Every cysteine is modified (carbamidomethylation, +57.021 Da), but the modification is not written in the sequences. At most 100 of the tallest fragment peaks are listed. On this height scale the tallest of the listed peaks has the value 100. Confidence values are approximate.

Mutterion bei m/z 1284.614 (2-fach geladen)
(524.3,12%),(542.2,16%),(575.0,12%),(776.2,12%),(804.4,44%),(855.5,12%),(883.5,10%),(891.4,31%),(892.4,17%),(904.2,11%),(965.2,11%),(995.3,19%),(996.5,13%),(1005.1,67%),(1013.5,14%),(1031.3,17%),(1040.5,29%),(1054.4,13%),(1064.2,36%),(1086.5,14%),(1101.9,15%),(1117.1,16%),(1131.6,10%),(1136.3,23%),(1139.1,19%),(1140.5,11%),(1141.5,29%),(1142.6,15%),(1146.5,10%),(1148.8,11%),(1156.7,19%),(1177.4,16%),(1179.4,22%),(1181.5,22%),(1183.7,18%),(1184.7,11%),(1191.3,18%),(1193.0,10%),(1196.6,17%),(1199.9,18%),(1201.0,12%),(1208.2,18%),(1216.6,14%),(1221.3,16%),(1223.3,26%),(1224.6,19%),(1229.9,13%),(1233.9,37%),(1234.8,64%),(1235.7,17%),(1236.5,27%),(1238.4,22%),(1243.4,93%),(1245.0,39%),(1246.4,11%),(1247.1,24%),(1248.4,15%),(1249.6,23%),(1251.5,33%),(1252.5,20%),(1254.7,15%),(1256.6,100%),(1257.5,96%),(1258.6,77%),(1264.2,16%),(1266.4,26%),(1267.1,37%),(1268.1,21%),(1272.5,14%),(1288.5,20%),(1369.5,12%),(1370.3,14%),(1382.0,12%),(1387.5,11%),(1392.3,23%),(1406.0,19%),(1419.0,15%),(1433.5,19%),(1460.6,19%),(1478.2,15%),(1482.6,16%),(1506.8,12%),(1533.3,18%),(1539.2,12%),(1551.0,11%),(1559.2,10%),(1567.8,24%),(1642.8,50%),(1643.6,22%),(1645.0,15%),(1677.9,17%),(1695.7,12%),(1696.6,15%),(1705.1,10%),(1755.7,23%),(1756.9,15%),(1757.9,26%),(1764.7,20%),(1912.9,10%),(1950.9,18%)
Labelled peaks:
- y7, 804.4
- y8 +S, 891.4
- y9 +Y, 1054.4
- y10 +S, 1141.5
- y11 +D, 1256.6
- y12 +L, 1369.5
- y13 +I, 1482.6
- y14 +C, 1642.8
- y15 +L, 1755.7
- y18^2+ +PGV, 1005.1
- y19^2+ +A, 1040.5
- b12, 1086.5
- b17, 1677.9
- b20 +SGE, 1950.9
- b7-18, 542.2
- y8 isotope, 892.4
- y10 isotope, 1142.6
- y11 isotope, 1257.5
- y14 isotope, 1643.6
- y15 isotope, 1756.9
Ranking:
#1 SGASSVAPGVLCILDSYSGEELNSR 0.99
Mods: only the fixed ones
Theoretical neutral mass: 2567.2173 Da
Intensity explained: 29%
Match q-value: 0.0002
Neutral mass: 2567.213 Da

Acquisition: The peptides come from proteins digested with trypsin. Fragmentation by CID. Fragment tolerance: 0.5 m/z.